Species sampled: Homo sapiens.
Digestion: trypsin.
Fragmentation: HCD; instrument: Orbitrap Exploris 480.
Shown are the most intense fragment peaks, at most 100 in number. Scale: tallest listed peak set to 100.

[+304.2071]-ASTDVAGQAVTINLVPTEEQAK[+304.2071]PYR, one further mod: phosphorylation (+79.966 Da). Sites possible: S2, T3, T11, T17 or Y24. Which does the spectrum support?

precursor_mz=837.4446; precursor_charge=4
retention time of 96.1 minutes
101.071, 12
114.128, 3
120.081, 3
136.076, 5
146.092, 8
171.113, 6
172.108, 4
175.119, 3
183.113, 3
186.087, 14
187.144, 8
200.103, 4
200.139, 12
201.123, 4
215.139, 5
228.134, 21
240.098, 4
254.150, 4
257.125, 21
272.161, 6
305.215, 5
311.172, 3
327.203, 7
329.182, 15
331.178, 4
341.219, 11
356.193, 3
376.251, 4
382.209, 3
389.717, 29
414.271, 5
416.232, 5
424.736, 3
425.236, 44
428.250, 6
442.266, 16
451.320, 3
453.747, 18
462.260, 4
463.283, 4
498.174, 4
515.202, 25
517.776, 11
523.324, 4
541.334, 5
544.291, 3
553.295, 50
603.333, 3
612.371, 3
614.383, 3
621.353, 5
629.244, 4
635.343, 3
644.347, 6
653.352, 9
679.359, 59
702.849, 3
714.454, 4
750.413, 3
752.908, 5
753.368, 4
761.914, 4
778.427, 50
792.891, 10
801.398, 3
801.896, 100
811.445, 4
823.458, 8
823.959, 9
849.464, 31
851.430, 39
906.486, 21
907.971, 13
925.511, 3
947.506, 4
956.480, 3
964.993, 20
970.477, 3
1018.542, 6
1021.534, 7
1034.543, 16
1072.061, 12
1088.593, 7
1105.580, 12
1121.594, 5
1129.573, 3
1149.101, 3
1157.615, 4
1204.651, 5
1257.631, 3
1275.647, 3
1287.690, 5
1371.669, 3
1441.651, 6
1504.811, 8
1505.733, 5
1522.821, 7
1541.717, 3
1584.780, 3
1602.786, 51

Y24 accounts for y3 at 515.202, y4 at 947.506 and y5 at 1018.542, which T17 cannot do. Checked against y10++ at 801.896, y11++ at 851.430 and y10 at 1602.786: Y24 fits, no fit for T11. Placement on Y24 fits b4 at 679.359, y10++ at 801.896 and y10 at 1602.786; placement on T3 does not. The modification resides on Y24; written in full, [+304.2071]-ASTDVAGQAVTINLVPTEEQAK[+304.2071]PY[+79.9663]R.

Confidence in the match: near certain, 99%
Annotation:
* 801.896 = y10++
* 679.359 = b4
* 1602.786 = y10
* 778.427 = b5
* 851.430 = y11++
* 849.464 = b6
* 515.202 = y3
* 257.125 = AGQ internal
* 228.134 = IN internal
* 906.486 = b7
* 964.993 = y13++
* 442.266 = TINL internal
* 1034.543 = b8
* 329.182 = TIN internal
* 186.087 = GQ internal
* 907.971 = y12++
* 200.139 = IN-CO internal
* 1072.061 = y15++
* 1105.580 = b9
* 101.071 = imm. Q
* 341.219 = INL internal
* 792.891 = y10-H2O++
* 187.144 = TI-CO internal
* 327.203 = NLV internal
* 1021.534 = y14++
* 428.250 = VTIN internal
* 1018.542 = y5
* 272.161 = AVT internal
* 171.113 = VA internal
* 1204.651 = b10
* 1287.690 = b11-H2O
* 1121.594 = y16++
* 136.076 = imm. Y
* 1505.733 = y9
* 215.139 = TI internal
* 305.215 = cleaved tag
* 376.251 = b1
* 947.506 = y4
* 201.123 = VT internal
* 254.150 = AVT-H2O internal
* 498.174 = y3-NH3
* 753.368 = y9++
* 172.108 = QA-CO internal
* 463.283 = b2
* 200.103 = QA internal
* 956.480 = y13-NH3++
* 1584.780 = y10-H2O
* 1129.573 = y6-NH3
* 1257.631 = y7-H2O
* 175.119 = y1
* 311.172 = TIN-H2O internal
* 183.113 = VT-H2O internal
* 702.849 = y8++
* 1275.647 = y7
* 356.193 = VAGQ internal